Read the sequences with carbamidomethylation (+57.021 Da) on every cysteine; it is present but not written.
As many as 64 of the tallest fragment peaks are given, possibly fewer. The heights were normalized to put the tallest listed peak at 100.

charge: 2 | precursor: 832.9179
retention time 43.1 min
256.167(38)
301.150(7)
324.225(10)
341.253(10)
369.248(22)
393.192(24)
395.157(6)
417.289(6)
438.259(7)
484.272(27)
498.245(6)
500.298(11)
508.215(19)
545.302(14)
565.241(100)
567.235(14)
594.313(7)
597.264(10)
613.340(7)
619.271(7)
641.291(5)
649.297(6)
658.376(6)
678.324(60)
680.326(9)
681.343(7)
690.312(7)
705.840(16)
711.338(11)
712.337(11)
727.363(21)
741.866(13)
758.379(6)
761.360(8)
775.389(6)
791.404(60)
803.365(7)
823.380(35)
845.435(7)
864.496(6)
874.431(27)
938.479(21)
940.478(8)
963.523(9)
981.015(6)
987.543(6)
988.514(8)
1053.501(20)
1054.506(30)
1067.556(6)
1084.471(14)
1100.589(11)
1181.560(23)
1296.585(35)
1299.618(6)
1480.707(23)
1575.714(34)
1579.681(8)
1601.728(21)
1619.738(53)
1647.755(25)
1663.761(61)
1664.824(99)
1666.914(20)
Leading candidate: LAALDQDFLLGDSMR
Probability correct: 99%
PTMs: none
Molecular formula: C72H117N19O24S
Mass error: -1.6 ppm
Share of listed intensity explained: 53%
Source protein: Cytokinin riboside 5'-monophosphate phosphoribohydrolase (CCNA_00853, A0A0H3C6P1)
Taxon: Caulobacter vibrioides
Residues the ladder does not order: L1-A2, S13-R15
Matched peaks: 565.24 y5 | 1664.82 precursor | 678.32 y6 | 791.40 y7 | 256.17 b3 | 1296.59 y11 | 874.43 b8 | 484.27 b5 | 393.19 y3 | 1181.56 y10 | 1480.71 y13 | 369.25 b4 | 938.48 y8 | 727.36 b7 | 1053.50 y9 | 508.22 y4 | 1100.59 b10 | 341.25 a4 | 594.31 b6-H2O

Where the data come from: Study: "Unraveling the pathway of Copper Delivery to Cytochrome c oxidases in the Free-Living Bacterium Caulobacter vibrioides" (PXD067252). Taxonomy: Caulobacter vibrioides NA1000. The sample: strain: NA1000; material: whole cells. The proteins had been digested by trypsin. Data were collected on timsTOF Pro.